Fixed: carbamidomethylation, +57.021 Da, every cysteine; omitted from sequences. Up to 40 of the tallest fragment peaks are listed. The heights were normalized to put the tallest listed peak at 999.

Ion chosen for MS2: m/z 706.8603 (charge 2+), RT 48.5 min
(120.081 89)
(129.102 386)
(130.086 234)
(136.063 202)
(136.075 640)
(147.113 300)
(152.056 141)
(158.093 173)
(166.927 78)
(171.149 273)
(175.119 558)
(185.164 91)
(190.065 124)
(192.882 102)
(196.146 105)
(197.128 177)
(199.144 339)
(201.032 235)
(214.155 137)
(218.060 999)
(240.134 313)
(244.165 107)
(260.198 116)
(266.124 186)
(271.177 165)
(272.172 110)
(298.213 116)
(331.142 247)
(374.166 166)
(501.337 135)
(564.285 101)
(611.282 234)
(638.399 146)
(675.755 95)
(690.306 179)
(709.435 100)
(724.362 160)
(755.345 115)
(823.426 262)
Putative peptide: GCIMQNAHQLLK
Estimated confidence: firm, 99%
Modifications: only the fixed ones
Precursor error: -0.3 ppm
Backbone bonds with an ion: 7 of 11
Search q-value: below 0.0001
Observed mass: 1411.706 Da
Matched peaks: 147.11 is y1, 260.20 is y2, 501.34 is y4, 638.40 is y5, 709.44 is y6, 218.06 is b2, 331.14 is b3, 129.10 is y1-H2O, 130.09 is y1-NH3, 190.07 is a2

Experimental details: The study covers Candida albicans and Proteus mirabilis HI4320. Sample conditions: strain: HI4320; medium: KBM cell culture medium; treatment: none (unconditioned medium); time: 5 h. Protein cleavage by trypsin. MS instrument: Q Exactive HF.